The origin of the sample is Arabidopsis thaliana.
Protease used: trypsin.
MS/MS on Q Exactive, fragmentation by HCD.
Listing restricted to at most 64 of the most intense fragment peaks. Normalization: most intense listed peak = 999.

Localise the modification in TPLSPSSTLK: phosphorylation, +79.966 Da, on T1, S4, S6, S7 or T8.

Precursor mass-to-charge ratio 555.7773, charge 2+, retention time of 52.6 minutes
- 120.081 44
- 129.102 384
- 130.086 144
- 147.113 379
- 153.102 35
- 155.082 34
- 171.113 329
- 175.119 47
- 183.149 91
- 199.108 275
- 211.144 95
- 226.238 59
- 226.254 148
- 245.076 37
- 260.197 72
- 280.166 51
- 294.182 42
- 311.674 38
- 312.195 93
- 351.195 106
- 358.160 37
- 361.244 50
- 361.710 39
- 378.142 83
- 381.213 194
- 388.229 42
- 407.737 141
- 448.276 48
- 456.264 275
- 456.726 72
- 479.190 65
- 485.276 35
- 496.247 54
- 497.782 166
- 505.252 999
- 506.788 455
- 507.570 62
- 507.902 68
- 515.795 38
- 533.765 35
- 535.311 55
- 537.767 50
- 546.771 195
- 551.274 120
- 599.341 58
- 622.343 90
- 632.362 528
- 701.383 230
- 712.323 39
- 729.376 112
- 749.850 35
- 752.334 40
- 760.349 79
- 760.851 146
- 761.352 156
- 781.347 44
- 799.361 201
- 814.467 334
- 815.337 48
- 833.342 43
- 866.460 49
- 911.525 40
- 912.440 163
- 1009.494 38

There is a fit between b4 at 479.190, y5 at 535.311 and y6 at 632.362 and S4, and none between b4 at 479.190, y5 at 535.311 and y6 at 632.362 and S6. Compatible with b2 at 199.108, y9++ at 505.252 and y7 at 799.361: S4. Not compatible: T1. The site that agrees with b4 at 479.190, y5 at 535.311 and y6 at 632.362 is S4 and not S7. Modification site S4, peptide TPLS(ph)PSSTLK.

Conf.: 99%
Marked peaks: 147.113 y1, 260.197 y2, 361.244 y3, 448.276 y4, 535.311 y5, 632.362 y6, 799.361 y7, 912.440 y8, 456.726 y8++, 1009.494 y9, 505.252 y9++, 199.108 b2, 312.195 b3, 479.190 b4, 129.102 y1-H2O, 130.086 y1-NH3, 701.383 y7-H3PO4, 781.347 y7-H2O, 351.195 y7-H3PO4++, 814.467 y8-H3PO4, 407.737 y8-H3PO4++, 911.525 y9-H3PO4, 456.264 y9-H3PO4++, 496.247 y9-H2O++, 294.182 b3-H2O, 381.213 b4-H3PO4, 833.342 b8-H2O, 866.460 b9-H3PO4, 171.113 a2, 506.788 parent-H3PO4++, 546.771 parent-H2O++, 183.149 int PL-CO, 211.144 int PL, 378.142 int PLS(ph)